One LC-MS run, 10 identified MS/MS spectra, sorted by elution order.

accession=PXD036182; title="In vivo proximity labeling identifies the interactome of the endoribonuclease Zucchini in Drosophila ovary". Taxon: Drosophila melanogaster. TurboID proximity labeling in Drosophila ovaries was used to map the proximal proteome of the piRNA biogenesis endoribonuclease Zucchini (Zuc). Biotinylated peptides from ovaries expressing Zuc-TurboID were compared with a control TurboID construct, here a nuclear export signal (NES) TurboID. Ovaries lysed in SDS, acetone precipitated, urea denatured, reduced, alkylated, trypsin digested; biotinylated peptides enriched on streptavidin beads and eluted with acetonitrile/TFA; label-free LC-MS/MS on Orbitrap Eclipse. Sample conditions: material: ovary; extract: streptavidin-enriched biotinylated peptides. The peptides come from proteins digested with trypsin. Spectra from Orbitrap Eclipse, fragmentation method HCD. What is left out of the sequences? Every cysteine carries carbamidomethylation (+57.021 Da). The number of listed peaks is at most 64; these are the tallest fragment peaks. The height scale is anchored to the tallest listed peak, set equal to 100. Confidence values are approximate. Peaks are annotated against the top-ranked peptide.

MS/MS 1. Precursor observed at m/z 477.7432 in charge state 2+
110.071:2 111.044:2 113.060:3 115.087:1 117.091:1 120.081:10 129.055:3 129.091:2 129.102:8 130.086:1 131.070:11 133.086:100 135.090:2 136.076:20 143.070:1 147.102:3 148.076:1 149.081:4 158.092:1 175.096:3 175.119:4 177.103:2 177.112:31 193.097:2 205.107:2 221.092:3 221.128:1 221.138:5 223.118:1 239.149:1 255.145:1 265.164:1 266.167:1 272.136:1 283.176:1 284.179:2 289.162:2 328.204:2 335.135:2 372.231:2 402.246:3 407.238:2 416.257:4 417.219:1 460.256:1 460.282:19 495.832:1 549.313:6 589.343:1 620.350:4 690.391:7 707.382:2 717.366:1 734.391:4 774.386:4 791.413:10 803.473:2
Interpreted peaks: 175.119 y1, 289.162 y2, 402.246 y3, 549.313 y4, 620.350 y5, 734.391 y6, 791.413 y7, 221.092 b2, 335.135 b3, 158.092 y1-17, 272.136 y2-17, 717.366 y6-17, 774.386 y7-17, 193.097 a2, 120.081 immonium F, 136.076 immonium Y
Top hit: YGNAFLNR
Posterior probability: 99%
Chemical formula: C43H63N13O12 | Mass error: -0.1 ppm | Bond coverage: 7 of 7 | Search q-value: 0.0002 | Taxon: Drosophila melanogaster | Observed mass: 953.472 Da

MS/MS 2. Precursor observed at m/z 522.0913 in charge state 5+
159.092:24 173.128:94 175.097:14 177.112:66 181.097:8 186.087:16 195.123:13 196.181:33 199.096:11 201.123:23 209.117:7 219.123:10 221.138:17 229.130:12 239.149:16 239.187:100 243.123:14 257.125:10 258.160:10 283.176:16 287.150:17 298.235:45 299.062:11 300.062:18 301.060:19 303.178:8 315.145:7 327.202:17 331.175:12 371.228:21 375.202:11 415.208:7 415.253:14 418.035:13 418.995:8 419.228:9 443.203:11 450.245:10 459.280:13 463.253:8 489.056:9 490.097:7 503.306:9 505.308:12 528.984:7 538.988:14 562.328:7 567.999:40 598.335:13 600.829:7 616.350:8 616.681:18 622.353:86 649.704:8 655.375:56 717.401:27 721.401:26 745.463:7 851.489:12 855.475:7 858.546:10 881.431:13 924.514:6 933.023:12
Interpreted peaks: 505.308 y14(3+), 538.988 y15(3+), 851.489 y16(2+), 567.999 y16(3+), 933.023 y17(2+), 622.353 y17(3+), 655.375 y18(3+), 717.401 y19(3+), 201.123 b2, 924.514 y17-17(2+), 173.128 a2, 186.087 internal-AGG, 257.125 internal-AGGA, 315.145 internal-GAW, 159.092 immonium W
Top hit: TVAGGAWVYSTTAAASVRSAVRRLR
Posterior probability: 90%
Chemical formula: C113H188N38O33 | Mass error: +0.0 ppm | Bond coverage: 7 of 24 | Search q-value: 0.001 | Taxon: Drosophila melanogaster | Observed mass: 2605.420 Da

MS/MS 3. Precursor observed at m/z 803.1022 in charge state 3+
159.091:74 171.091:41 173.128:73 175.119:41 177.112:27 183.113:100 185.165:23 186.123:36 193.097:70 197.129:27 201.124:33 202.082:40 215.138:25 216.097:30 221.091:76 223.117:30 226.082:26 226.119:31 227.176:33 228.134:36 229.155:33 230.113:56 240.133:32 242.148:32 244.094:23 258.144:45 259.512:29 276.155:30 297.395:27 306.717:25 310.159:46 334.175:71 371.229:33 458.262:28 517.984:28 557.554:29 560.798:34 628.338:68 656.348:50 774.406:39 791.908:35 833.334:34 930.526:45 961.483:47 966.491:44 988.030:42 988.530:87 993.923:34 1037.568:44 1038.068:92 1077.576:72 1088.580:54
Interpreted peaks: 276.155 y2, 930.526 y8, 988.030 y17(2+), 1037.568 y18(2+), 221.091 b2, 334.175 b3, 1088.580 b10, 258.144 y2-18, 193.097 a2, 371.229 internal-KIE, 988.530 y17(2+) M+1, 1038.068 y18(2+) M+1
Top hit: GYIVGERGQKIEFNLNTLVEK
Posterior probability: 90%
Chemical formula: C108H175N29O33 | Mass error: -2.5 ppm | Bond coverage: 6 of 20 | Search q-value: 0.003 | Observed mass: 2406.285 Da

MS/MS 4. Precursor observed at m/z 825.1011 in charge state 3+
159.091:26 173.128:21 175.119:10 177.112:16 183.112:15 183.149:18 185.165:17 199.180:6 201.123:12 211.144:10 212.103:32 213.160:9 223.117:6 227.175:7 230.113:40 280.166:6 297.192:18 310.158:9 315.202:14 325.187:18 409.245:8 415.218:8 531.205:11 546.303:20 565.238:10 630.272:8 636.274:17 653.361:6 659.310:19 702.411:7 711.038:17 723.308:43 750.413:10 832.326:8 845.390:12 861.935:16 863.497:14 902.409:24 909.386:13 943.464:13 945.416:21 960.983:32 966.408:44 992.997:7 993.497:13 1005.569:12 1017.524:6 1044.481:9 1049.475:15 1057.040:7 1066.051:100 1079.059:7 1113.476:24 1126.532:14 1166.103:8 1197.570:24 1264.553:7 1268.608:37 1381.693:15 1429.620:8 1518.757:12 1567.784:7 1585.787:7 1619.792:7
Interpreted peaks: 409.245 y3, 546.303 y4, 1126.532 y9, 1197.570 y10, 1268.608 y11, 1381.693 y12, 1518.757 y13, 1619.792 y14, 960.983 y17(2+), 1017.524 y18(2+), 1066.051 y19(2+), 1166.103 y21(2+), 230.113 b3, 1057.040 y19-18(2+), 212.103 b3-18, 325.187 b4-18
Top hit: AASLPISLTTHIAAGCYTVHYVK
Posterior probability: 99%
Chemical formula: C112H177N29O32S | Mass error: -0.8 ppm | Bond coverage: 13 of 22 | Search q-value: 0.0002 | Observed mass: 2472.281 Da
Likely interfering peptide: LVDSPCCIVTSQFGWSANM[+15.9949]ER [z=3] - 175.119 y1, 213.160 b2, 415.218 b4, 565.238 y4, 636.274 y5, 723.308 y6, 832.326 b7, 909.386 y7, 945.416 b8, 966.408 y8, 1044.481 b9, 1113.476 y9, 1429.620 y12

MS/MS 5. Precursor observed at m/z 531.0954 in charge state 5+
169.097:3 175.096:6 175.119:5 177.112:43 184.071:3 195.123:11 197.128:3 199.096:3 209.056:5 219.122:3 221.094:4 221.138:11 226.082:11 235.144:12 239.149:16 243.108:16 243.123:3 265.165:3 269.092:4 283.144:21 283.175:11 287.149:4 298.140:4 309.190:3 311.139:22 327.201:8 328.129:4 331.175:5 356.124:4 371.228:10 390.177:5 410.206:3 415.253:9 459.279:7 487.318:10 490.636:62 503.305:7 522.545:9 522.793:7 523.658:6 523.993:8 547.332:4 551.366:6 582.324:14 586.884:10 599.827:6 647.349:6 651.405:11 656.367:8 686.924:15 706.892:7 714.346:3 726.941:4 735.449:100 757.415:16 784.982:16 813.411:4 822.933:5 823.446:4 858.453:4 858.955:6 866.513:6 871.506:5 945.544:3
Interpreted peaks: 175.119 y1, 714.346 y5, 813.411 y6, 599.827 y10(2+), 656.367 y11(2+), 706.892 y12(2+), 757.415 y13(2+), 822.933 y14(2+), 858.453 y15(2+), 582.324 b5, 858.955 y15(2+) M+1
Top hit: NKEPLIQIAMTTLGSKIVNKCHR
Posterior probability: 90%
Chemical formula: C114H199N35O33S2 | Mass error: -0.2 ppm | Bond coverage: 10 of 22 | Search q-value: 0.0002 | Observed mass: 2650.441 Da

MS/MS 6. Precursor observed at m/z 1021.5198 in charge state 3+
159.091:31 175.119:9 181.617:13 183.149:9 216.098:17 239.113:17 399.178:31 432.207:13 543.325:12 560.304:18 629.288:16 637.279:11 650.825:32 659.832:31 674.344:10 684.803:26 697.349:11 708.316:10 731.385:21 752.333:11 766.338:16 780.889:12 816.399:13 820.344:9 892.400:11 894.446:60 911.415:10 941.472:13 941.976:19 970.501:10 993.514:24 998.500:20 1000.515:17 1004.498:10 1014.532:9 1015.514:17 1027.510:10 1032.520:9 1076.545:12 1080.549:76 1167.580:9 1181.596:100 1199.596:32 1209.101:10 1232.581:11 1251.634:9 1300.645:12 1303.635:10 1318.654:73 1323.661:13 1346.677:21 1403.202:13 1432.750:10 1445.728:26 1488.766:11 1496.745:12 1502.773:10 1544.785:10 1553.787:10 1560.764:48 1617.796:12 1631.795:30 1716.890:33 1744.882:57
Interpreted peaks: 175.119 y1, 543.325 y5, 731.385 y7, 894.446 y8, 993.514 y9, 1080.549 y10, 1181.596 y11, 1318.654 y12, 659.832 y12(2+), 1502.773 y14, 1617.796 y15, 1716.890 y16, 1032.520 y19(2+), 216.098 b2, 1199.596 b12, 1346.677 b13, 1445.728 b14, 1560.764 b15, 780.889 b15(2+), 1631.795 b16, 816.399 b16(2+), 1744.882 b17, 941.472 b18(2+), 1300.645 y12-18, 650.825 y12-18(2+), 1076.545 b21-17(2+), 1015.514 precursor-18(3+), 239.113 internal-HT, 941.976 b18(2+) M+1
Top hit: NTLTGLARGDAEFVDAIHTSVYGMGTPIR
Posterior probability: 99%
Chemical formula: C133H212N38O43S | Mass error: +2.8 ppm | Bond coverage: 15 of 28 | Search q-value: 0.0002 | Taxon: Drosophila melanogaster | Observed mass: 3061.538 Da

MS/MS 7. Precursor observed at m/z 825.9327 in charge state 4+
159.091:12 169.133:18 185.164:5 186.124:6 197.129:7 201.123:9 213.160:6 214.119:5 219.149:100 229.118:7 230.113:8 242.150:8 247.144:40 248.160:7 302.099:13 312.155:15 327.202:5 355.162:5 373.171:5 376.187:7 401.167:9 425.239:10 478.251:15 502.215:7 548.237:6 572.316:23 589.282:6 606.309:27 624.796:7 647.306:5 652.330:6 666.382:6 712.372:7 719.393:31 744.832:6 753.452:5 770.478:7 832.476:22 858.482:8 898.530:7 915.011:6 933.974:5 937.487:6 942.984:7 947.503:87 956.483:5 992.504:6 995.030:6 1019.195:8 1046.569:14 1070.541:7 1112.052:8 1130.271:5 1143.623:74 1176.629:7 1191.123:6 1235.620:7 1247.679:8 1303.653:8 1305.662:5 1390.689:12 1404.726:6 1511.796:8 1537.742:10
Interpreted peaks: 248.160 y2, 478.251 y4, 606.309 y5, 719.393 y6, 832.476 y7, 947.503 y8, 1046.569 y9, 1143.623 y10, 572.316 y10(2+), 1303.653 y11, 652.330 y11(2+), 1390.689 y12, 1537.742 y13, 247.144 b2, 376.187 b3, 548.237 b5, 647.306 b6, 589.282 y5-17, 1070.541 b19-18(2+), 219.149 a2, 169.133 internal-PV-28, 185.164 internal-IV-28, 197.129 internal-PV, 201.123 internal-VT, 213.160 internal-IV, 229.118 internal-VE, 230.113 internal-QT, 242.150 internal-IQ, 302.099 internal-EGD, 312.155 internal-PVD, 373.171 internal-GDVT, 401.167 internal-VEGD, 425.239 internal-PVDI, 666.382 internal-PVDIIQ
Top hit: FVEGDVTYAEKAKIVIFSCPVDIIQTETK
Posterior probability: 99%
Chemical formula: C150H238N34O47S | Mass error: +0.5 ppm | Bond coverage: 15 of 28 | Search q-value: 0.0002 | Taxon: Drosophila melanogaster | Observed mass: 3299.702 Da

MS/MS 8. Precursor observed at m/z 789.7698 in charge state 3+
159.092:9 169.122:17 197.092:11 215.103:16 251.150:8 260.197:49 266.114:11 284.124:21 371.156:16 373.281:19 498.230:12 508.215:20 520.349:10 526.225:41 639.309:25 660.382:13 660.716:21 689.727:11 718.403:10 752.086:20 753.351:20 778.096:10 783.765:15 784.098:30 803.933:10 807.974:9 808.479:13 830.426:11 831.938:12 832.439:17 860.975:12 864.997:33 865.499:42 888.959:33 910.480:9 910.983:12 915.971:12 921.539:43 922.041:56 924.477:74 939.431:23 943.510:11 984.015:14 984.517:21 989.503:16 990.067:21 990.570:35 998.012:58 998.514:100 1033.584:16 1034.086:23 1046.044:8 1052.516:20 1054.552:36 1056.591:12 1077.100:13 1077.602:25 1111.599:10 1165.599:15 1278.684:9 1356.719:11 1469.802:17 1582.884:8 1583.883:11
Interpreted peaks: 260.197 y2, 373.281 y3, 520.349 y4, 807.974 y13(2+), 864.997 y14(2+), 921.539 y15(2+), 990.067 y16(2+), 1033.584 y17(2+), 1077.100 y18(2+), 718.403 y18(3+), 752.086 y19(3+), 215.103 b2, 526.225 b5, 639.309 b6, 753.351 b7, 939.431 b8, 1052.516 b9, 1165.599 b10, 1278.684 b11, 831.938 b14(2+), 888.959 b15(2+), 924.477 b16(2+), 998.012 b17(2+), 1054.552 b18(2+), 197.092 b2-18, 284.124 b3-18, 371.156 b4-18, 508.215 b5-18, 915.971 b16-17(2+), 989.503 b17-17(2+), 1046.044 b18-17(2+), 498.230 a5, 783.765 precursor-18(3+), 784.098 precursor-17(3+), 251.150 internal-HL, 159.092 immonium W, 808.479 y13(2+) M+1, 832.439 b14(2+) M+1, 865.499 y14(2+) M+1, 922.041 y15(2+) M+1, 990.570 y16(2+) M+1, 998.514 b17(2+) M+1, 1034.086 y17(2+) M+1, 1077.602 y18(2+) M+1
Top hit: [+42.0106]-ATSSHLNWLIIRNNNAFLLK
Posterior probability: 99%
Chemical formula: C108H171N31O29 | Mass error: +0.7 ppm | Bond coverage: 16 of 19 | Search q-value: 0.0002 | Observed mass: 2366.288 Da

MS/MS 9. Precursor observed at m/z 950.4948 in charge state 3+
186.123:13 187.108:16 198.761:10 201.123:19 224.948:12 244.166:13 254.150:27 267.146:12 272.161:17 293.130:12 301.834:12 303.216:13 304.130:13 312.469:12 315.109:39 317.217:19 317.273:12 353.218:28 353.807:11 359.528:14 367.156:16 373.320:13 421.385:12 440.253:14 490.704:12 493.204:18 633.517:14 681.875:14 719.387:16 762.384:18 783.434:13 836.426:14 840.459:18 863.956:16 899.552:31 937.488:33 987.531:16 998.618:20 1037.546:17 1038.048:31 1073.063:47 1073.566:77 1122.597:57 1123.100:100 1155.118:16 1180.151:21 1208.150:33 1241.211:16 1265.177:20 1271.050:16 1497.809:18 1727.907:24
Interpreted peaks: 317.217 y3, 719.387 y6, 1497.809 y13, 863.956 y16(2+), 937.488 y17(2+), 1037.546 y19(2+), 1073.063 y20(2+), 1122.597 y21(2+), 493.204 b5, 186.123 y2-18, 187.108 y2-17, 304.130 b3-18, 254.150 internal-VAT-18, 272.161 internal-VAT, 1038.048 y19(2+) M+1, 1073.566 y20(2+) M+1, 1123.100 y21(2+) M+1
Top hit: SSFNGIVATVFGATGFVGRYVCNKLGK
Posterior probability: 90%
Chemical formula: C129H201N35O36S | Mass error: -2.4 ppm | Bond coverage: 9 of 26 | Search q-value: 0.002 | Observed mass: 2848.463 Da

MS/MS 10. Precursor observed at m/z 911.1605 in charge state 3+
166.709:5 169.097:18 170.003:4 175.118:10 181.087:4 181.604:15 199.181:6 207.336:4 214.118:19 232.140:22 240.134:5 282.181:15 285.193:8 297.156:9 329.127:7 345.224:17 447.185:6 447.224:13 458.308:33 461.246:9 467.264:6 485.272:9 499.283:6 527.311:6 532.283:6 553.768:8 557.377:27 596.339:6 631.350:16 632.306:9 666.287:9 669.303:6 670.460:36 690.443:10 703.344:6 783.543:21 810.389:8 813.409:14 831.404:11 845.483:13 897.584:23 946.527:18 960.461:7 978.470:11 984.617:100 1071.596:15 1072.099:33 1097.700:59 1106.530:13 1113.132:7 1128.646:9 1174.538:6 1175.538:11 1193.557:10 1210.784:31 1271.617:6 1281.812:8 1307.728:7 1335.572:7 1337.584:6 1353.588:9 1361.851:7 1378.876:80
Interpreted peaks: 175.118 y1, 232.140 y2, 345.224 y3, 458.308 y4, 557.377 y5, 670.460 y6, 783.543 y7, 897.584 y8, 984.617 y9, 1097.700 y10, 1210.784 y11, 1281.812 y12, 1378.876 y13, 214.118 b3, 485.272 b6, 632.306 b7, 703.344 b8, 831.404 b9, 978.470 b10, 1106.530 b12, 1193.557 b13, 1353.588 b14, 1361.851 y13-17, 467.264 b6-18, 960.461 b10-18, 1335.572 b14-18, 169.097 internal-PA, 282.181 internal-PAL, 329.127 internal-CPA, 596.339 internal-PALLSN
Top hit: AAAVTAM[+15.9949]AQFGASCPALLSNILVLLGR
Posterior probability: 99%
Chemical formula: C120H203N33O35S2 | Mass error: +1.3 ppm | Bond coverage: 21 of 26 | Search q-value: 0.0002 | Observed mass: 2730.460 Da
Likely interfering peptide: FAYNTGPLMGMATAFTLTTLVATNAR [z=3] - 461.246 y4, 532.283 y5, 631.350 y6, 845.483 y8, 946.527 y9, 1307.728 y12